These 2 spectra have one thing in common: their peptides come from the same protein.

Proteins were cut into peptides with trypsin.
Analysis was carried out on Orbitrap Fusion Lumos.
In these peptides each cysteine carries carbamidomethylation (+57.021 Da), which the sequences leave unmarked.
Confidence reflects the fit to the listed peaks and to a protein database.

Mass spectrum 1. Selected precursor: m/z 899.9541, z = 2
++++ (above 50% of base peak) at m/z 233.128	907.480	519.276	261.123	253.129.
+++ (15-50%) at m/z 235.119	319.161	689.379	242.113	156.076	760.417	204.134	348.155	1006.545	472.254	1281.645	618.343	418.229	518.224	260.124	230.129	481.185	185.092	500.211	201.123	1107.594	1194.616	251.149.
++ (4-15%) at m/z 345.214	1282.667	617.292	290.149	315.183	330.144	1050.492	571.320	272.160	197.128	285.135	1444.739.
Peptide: WAPYSSTVFAAVTVDGK (confidence 0.99)
Matched peaks:
m/z 201.123: TV internal
m/z 204.134: y2
m/z 230.129: a2
m/z 233.128: PY-CO internal
m/z 261.123: PY internal
m/z 272.160: AVT internal
m/z 290.149: FAA internal
m/z 319.161: y3
m/z 330.144: PYS-H2O internal
m/z 348.155: PYS internal
m/z 418.229: y4
m/z 519.276: y5
m/z 618.343: y6
m/z 689.379: y7
m/z 760.417: y8
m/z 907.480: y9
m/z 1006.545: y10
m/z 1107.594: y11
m/z 1194.616: y12
m/z 1281.645: y13
m/z 1444.739: y14

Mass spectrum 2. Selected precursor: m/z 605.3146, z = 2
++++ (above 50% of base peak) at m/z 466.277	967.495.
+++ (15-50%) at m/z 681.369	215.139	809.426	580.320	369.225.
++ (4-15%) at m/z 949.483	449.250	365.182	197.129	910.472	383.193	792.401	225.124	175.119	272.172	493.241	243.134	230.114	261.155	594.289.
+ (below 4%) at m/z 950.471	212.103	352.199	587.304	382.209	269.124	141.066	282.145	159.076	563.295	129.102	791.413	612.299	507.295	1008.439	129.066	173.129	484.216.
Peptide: EIGTQTNPPPR (confidence 0.99)
Matched peaks:
m/z 141.066: GT-H2O internal
m/z 159.076: GT internal
m/z 175.119: y1
m/z 212.103: NP internal
m/z 215.139: a2
m/z 225.124: b2-H2O
m/z 230.114: TQ internal
m/z 243.134: b2
m/z 272.172: y2
m/z 282.145: b3-H2O
m/z 352.199: y3-NH3
m/z 369.225: y3
m/z 383.193: b4-H2O
m/z 449.250: y4-NH3
m/z 466.277: y4
m/z 563.295: y5-NH3
m/z 580.320: y5
m/z 612.299: b6-H2O
m/z 681.369: y6
m/z 791.413: y7-H2O
m/z 792.401: y7-NH3
m/z 809.426: y7
m/z 910.472: y8
m/z 949.483: y9-H2O
m/z 950.471: y9-NH3
m/z 967.495: y9

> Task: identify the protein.
Uncharacterized protein (g.24733, A0A1B6GIP3, Cuerna arida).

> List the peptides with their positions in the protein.
EIGTQTNPPPR (219-229), WAPYSSTVFAAVTVDGK (603-619).

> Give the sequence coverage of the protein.
Sequence coverage is 4% (28 of 723 residues).